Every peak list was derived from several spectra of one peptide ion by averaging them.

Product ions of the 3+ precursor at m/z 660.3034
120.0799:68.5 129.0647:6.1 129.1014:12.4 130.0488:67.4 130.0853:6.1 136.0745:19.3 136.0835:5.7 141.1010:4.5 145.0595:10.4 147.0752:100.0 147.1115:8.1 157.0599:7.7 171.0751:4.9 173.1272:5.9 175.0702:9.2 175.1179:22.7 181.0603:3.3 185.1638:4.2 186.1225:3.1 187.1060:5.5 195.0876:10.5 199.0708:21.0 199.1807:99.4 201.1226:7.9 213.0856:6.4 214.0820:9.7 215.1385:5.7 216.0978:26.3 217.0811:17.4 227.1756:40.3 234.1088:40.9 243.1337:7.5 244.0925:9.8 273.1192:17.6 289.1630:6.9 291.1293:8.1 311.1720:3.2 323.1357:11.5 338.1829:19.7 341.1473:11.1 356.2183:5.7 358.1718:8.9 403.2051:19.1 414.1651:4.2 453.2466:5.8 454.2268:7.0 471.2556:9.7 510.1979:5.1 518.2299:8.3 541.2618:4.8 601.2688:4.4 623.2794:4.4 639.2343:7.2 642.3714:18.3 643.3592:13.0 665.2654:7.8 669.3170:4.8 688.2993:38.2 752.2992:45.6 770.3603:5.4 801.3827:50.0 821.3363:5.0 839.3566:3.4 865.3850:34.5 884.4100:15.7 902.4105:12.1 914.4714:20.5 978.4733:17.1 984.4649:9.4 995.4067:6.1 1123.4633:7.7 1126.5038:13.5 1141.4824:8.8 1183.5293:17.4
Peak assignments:
175.1179	y1 +R
289.1630	y2 +N
403.2051	y3 +N
518.2299	y4 +D
665.2654	y5 +M[Oxidation]
752.2992	y6 +S
865.3850	y7 +L
978.4733	y8 +I
216.0978	b2 +QS
601.2688	y5-CH4SO
688.2993	y6-CH4SO
801.3827	y7-CH4SO
914.4714	y8-CH4SO
199.0708	b2-NH3
Assignment: QSHISDM[Oxidation]SVILSM[Oxidation]DNNR (confident)
Theoretical neutral mass: 1977.8884 Da; Intensity explained: 27%; Backbone bonds with an ion: 9 of 16; From protein: Keratin, type II cytoskeletal 71 (KRT71, Q3SY84); Species: Homo sapiens

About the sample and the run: Species of origin: Homo sapiens. Frag. method: HCD.